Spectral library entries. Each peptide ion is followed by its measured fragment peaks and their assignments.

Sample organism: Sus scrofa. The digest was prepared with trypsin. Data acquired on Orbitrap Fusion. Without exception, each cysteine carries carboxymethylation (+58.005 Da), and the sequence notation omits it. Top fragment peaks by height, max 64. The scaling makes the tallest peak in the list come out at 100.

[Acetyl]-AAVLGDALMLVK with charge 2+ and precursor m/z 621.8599
112.918/2; 116.829/2; 129.102/2 <y1-18>; 143.118/7; 143.291/3;
147.113/6 <y1>; 149.393/2; 154.240/2; 157.097/5 <a2>; 161.466/3;
173.459/10; 173.494/100; 173.506/9; 177.432/2; 185.092/22 <b2>;
185.165/6 <int. VL-28>; 201.336/3; 213.161/3 <int. VL>; 246.182/5 <y2>; 254.897/3;
256.166/30 <a3>; 257.527/3; 284.124/4; 284.161/76 <b3>; 357.180/3 <int. LGDA>;
359.265/8 <y3>; 397.245/12 <b4>; 480.109/3; 488.221/7; 490.307/9 <y4>;
569.292/3 <b6>; 573.310/3; 601.302/14; 603.389/4 <y5>; 640.334/9 <b7>;
672.383/3; 674.429/9 <y6>; 700.374/3; 753.413/7 <b8>; 789.454/7 <y7>;
813.461/3; 846.475/94 <y8>; 959.558/64 <y9>
Estimated confidence: 99%

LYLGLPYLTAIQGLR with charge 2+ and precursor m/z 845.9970
173.459/2; 173.488/41; 173.506/1; 233.129/1 <int. PY-28>; 239.175/1;
249.160/9 <a2>; 261.123/2 <int. PY>; 277.155/9 <b2>; 284.197/7 <int. LGL>; 317.223/2;
334.177/5 <int. YLG>; 345.219/5; 352.259/1; 369.287/2; 374.207/1 <int. LPY>;
390.239/1 <b3>; 397.282/3; 402.239/3; 419.267/7 <a4>; 447.261/14 <b4>;
458.301/2; 473.283/1 <y4>; 515.324/4; 532.351/9 <a5>; 560.345/3 <b5>;
566.331/7 <y10(2+)>; 586.369/2 <y5>; 622.872/1 <y11(2+)>; 657.404/3 <b6>; 714.883/1;
737.370/1; 758.453/8 <y7>; 808.405/1; 855.387/1; 871.539/6 <y8>;
1034.601/4 <b9>; 1114.632/1 <y10-17>; 1131.654/100 <y10>; 1244.739/3 <y11>; 1301.760/11 <y12>;
1414.841/3 <y13>
Estimated confidence: 99%

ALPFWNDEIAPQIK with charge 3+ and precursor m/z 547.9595
147.113/5 <y1>; 157.134/54 <a2>; 159.092/6 <immonium W>; 173.458/7; 173.466/6;
175.119/4; 185.129/19 <b2>; 217.134/22 <int. PF-28>; 226.119/16 <int. PQ>; 243.158/7 <y4(2+)>;
245.078/4 <int. DE>; 245.129/17 <int. PF>; 260.198/11 <y2>; 278.677/5 <y5(2+)>; 297.157/3 <int. APQ>;
334.155/3 <int. FW>; 339.204/12 <int. PQI>; 340.647/3; 359.121/3 <int. NDE>; 363.649/3;
370.244/3 <y3-18>; 371.230/3 <y3-17>; 388.258/5 <y3>; 410.242/5 <int. IAPQ>; 416.157/4 <int. WND>;
431.211/11 <int. PFW>; 474.265/4; 485.309/100 <y4>; 487.310/3; 502.245/3;
538.336/8; 545.253/10 <int. PFWN>; 556.347/84 <y5>; 625.249/3; 635.361/3;
643.256/7; 660.279/38 <int. PFWND>; 669.431/49 <y6>; 671.428/4; 678.035/3;
678.370/5; 696.341/4; 701.380/4 <a6>; 707.041/6; 729.376/13 <b6>;
753.382/3; 761.336/4; 771.323/4; 772.297/13; 789.321/34 <int. PFWNDE>;
798.468/7 <y7>; 851.484/3; 860.358/3; 885.379/4; 902.405/7;
912.424/3; 913.498/10 <y8>; 945.451/4 <a8>; 956.417/7 <b8-17>; 973.442/12 <b8>;
1027.542/12 <y9>; 1213.619/12 <y10>; 1215.644/4; 1360.689/3 <y11>
Estimated confidence: 99%

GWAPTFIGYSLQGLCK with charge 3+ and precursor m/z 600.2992
147.113/1 <y1>; 171.112/1; 173.128/2; 173.478/100; 173.496/26;
173.507/5; 173.518/2; 173.555/1; 181.097/1; 187.086/2;
193.097/2; 198.087/2; 199.108/2; 201.122/1; 216.113/5 <a2>;
221.129/1; 244.108/11 <b2>; 270.145/1 <int. APT>; 308.127/5 <y2>; 315.147/2 <b3>;
328.166/3 <int. PTF-18>; 346.176/2 <int. PTF>; 403.232/1; 417.211/2 <int. APTF>; 431.264/2;
459.259/1 <int. PTFI>; 462.668/3; 478.235/7 <y4>; 481.432/1; 505.210/2;
518.258/3; 530.294/2; 537.565/2; 559.323/1; 570.733/2;
588.293/1; 589.269/5 <y5-17>; 606.293/6 <y5>; 631.342/3; 632.328/2;
642.300/2 <b6-18>; 653.304/1; 660.315/6 <b6>; 719.378/5 <y6>; 742.885/2 <y13(2+)>;
750.323/1; 750.817/1; 762.388/2; 766.387/1; 773.389/1;
805.838/1; 806.408/13 <y7>; 830.419/2 <b8>; 853.410/1; 969.473/5 <y8>;
1008.475/1 <y9-18>; 1026.494/15 <y9>; 1139.579/3 <y10>; 1286.643/2 <y11>; 1288.706/1;
1387.667/1
Estimated confidence: 99%